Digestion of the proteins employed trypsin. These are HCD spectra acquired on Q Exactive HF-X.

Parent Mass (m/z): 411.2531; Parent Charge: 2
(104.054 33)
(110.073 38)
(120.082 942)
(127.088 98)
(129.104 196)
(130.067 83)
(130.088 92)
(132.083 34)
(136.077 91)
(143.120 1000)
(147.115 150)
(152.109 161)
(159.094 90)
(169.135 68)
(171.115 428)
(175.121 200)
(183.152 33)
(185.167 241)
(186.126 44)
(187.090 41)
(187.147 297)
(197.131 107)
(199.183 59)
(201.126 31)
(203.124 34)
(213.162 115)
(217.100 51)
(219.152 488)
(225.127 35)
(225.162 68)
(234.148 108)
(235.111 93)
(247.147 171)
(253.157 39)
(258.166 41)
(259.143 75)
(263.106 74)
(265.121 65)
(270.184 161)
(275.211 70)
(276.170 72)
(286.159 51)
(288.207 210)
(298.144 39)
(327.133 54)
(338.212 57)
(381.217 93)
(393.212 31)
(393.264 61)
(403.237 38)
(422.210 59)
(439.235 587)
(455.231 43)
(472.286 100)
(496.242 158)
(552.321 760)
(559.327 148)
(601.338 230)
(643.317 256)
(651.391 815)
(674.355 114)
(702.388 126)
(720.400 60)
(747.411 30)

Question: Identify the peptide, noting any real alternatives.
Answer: GIVLYTR 0.98

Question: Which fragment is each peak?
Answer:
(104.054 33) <?>
(110.073 38) <?>
(120.082 942) <?>
(127.088 98) <?>
(129.104 196) <?>
(130.067 83) <?>
(130.088 92) <?>
(132.083 34) <?>
(136.077 91) <immonium Y>
(143.120 1000) <a2>
(147.115 150) <?>
(152.109 161) <?>
(159.094 90) <?>
(169.135 68) <?>
(171.115 428) <b2>
(175.121 200) <y1>
(183.152 33) <?>
(185.167 241) <IV-CO internal>
(186.126 44) <?>
(187.090 41) <?>
(187.147 297) <?>
(197.131 107) <?>
(199.183 59) <?>
(201.126 31) <?>
(203.124 34) <?>
(213.162 115) <IV internal>
(217.100 51) <?>
(219.152 488) <?>
(225.127 35) <?>
(225.162 68) <?>
(234.148 108) <?>
(235.111 93) <?>
(247.147 171) <?>
(253.157 39) <?>
(258.166 41) <?>
(259.143 75) <y2-NH3>
(263.106 74) <?>
(265.121 65) <YT internal>
(270.184 161) <b3>
(275.211 70) <?>
(276.170 72) <y2>
(286.159 51) <?>
(288.207 210) <?>
(298.144 39) <?>
(327.133 54) <?>
(338.212 57) <?>
(381.217 93) <?>
(393.212 31) <?>
(393.264 61) <?>
(403.237 38) <?>
(422.210 59) <y3-NH3>
(439.235 587) <y3>
(455.231 43) <?>
(472.286 100) <?>
(496.242 158) <?>
(552.321 760) <y4>
(559.327 148) <?>
(601.338 230) <?>
(643.317 256) <?>
(651.391 815) <y5>
(674.355 114) <?>
(702.388 126) <?>
(720.400 60) <?>
(747.411 30) <?>

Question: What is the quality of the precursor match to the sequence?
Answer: The mass error is +13.3 ppm, as the calculated m/z is 411.2476.

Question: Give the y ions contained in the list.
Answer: y1, y2, y3, y4 and y5.